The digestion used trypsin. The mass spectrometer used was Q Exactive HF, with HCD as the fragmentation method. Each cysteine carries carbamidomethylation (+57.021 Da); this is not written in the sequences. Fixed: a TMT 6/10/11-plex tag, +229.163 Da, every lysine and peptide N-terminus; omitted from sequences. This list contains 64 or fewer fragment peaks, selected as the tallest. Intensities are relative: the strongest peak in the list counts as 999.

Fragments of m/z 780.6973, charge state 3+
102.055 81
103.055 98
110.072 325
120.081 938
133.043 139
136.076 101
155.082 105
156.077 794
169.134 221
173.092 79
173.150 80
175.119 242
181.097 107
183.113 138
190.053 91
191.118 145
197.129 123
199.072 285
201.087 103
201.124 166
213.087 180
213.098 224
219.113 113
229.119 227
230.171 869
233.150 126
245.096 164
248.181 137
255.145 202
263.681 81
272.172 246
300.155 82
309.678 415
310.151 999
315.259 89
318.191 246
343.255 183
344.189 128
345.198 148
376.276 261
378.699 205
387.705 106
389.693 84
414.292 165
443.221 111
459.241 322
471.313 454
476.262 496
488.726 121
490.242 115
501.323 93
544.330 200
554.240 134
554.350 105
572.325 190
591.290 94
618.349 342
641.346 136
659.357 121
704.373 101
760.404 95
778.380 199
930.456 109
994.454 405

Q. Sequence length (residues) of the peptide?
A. Residue count: 20.

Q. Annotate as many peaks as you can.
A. [(156.077, "y1"), (213.098, "y2"), (310.151, "y3"), (554.240, "y5"), (343.255, "b1"), (414.292, "b2"), (471.313, "b3"), (618.349, "b4"), (778.380, "b5"), (994.454, "b7"), (490.242, "y5-CH4SO"), (554.350, "b4-CH4SO"), (930.456, "b7-CH4SO"), (315.259, "a1"), (300.155, "internal VEA"), (102.055, "imm(E)"), (110.072, "imm(H)"), (120.081, "imm(F)"), (133.043, "imm(C(cam))"), (230.171, "tag ion")]

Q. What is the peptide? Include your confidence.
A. LAGM[Oxidation]CSEVEAFAGAFPM[Oxidation]PGH (confidence 99%)

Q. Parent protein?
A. Serine hydroxymethyltransferase (EMIHUDRAFT_433725, R1DPF5), residues 439 to 458.

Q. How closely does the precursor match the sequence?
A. theoretical_mz=780.6935; error=+4.8 ppm.

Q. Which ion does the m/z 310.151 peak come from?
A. What appears at m/z 310.151 is y3, namely the last 3 residues (PGH), charge 1+.